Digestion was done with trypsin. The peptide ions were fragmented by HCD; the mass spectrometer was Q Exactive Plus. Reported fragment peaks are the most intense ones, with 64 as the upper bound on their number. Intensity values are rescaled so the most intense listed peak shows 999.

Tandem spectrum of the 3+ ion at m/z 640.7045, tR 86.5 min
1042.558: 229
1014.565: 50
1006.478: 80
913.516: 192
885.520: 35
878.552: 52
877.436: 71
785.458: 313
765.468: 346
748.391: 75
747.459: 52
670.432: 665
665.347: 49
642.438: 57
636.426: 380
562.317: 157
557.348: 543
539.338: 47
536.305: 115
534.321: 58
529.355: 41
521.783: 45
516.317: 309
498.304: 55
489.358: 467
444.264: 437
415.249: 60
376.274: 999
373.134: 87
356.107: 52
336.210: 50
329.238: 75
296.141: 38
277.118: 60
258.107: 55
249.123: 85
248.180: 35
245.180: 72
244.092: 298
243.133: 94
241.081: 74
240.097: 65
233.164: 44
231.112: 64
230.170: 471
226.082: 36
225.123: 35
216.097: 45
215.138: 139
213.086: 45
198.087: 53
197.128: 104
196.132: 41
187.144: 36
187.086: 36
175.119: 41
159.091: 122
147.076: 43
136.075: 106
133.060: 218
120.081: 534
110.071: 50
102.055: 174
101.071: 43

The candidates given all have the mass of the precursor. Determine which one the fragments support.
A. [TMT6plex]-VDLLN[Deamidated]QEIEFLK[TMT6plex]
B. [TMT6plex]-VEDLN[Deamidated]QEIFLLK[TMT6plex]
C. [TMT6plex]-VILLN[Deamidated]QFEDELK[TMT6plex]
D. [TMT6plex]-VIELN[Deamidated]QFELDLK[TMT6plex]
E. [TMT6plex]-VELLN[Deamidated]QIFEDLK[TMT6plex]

Answer: A
A count of matched b and y ions gives 13 for A, 4 for B, 4 for C, 4 for D and 4 for E.

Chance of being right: 0.99
Annotation: y1+ +K[TMT6plex] 376.27 | y2+ +L 489.36 | y2++ 245.18 | y3+ +F 636.43 | y4+ +E 765.47 | y5+ +I 878.55 | b1+ +[TMT6plex]-V 329.24 | b2+ +D 444.26 | b3+ +L 557.35 | b4+ +L 670.43 | b5+ +N[Deamidated] 785.46 | b6+ +Q 913.52 | b7+ +E 1042.56 | y4-H2O+ 747.46 | b3-H2O+ 539.34 | a3+ 529.36 | a4+ 642.44 | a6+ 885.52 | a7+ 1014.57 | int EI-CO 215.14 | int N[Deamidated]Q-CO 216.10 | int EI-H2O 225.12 | int QE-H2O 240.10 | int EI 243.13 | int N[Deamidated]Q 244.09 | int EF-CO 249.12 | int QE 258.11 | int EF 277.12 | int N[Deamidated]QE 373.13 | Imm-Q 101.07 | Imm-E 102.06 | Imm-F 120.08 | cleaved tag 230.17